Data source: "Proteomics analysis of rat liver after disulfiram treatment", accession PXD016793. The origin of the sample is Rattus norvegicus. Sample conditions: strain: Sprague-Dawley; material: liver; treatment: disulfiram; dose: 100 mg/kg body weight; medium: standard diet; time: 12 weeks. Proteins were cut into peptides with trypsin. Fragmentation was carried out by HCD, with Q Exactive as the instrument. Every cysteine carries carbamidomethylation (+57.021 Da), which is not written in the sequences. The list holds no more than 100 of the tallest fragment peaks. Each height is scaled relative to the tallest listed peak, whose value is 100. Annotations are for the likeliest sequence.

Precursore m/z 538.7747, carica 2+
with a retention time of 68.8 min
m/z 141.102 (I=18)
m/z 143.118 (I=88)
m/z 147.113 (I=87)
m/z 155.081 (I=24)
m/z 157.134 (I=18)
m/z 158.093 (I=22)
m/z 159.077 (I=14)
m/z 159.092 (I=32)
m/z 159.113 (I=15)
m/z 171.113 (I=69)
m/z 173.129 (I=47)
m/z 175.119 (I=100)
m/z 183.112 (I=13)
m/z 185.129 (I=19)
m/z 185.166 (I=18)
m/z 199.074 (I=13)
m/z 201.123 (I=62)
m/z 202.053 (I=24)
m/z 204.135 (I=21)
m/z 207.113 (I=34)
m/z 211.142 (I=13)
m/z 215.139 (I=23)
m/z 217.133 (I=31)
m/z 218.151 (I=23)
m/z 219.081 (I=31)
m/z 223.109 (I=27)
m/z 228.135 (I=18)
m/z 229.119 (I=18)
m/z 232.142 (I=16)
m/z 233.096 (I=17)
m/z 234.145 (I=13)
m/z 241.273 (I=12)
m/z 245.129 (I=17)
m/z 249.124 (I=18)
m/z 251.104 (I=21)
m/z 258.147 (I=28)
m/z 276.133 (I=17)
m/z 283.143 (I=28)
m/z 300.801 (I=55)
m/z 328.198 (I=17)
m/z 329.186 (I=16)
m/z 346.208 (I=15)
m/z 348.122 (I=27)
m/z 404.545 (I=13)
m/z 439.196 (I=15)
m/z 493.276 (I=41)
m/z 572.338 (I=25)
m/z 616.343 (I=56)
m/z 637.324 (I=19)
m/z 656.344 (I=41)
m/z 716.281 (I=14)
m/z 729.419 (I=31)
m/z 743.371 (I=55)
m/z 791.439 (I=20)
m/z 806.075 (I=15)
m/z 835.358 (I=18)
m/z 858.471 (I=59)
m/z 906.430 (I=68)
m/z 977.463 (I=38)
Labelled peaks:
- 147.11: y1
- 218.15: y2
- 346.21: y3
- 493.28: y4
- 656.34: y5
- 743.37: y6
- 906.43: y7
- 977.46: y8
- 171.11: b2
- 201.12: y2-NH3
- 328.20: y3-H2O
- 329.19: y3-NH3
- 143.12: a2
- 439.20: int(YFQ)
Sequence: VAYSYFQAK
Assignment confidence: 0.99
Competing matches: none close
Molecular formula: C52H73N11O14
Calculated monoisotopic mass: 1075.5338 Da
Matched intensity: 36%
Cleavages seen: 8 of 8
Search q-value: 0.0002
Protein: Na(+)/H(+) exchange regulatory cofactor NHE-RF3 (Pdzk1, Q9JJ40)
Precursor neutral mass: 1075.535 Da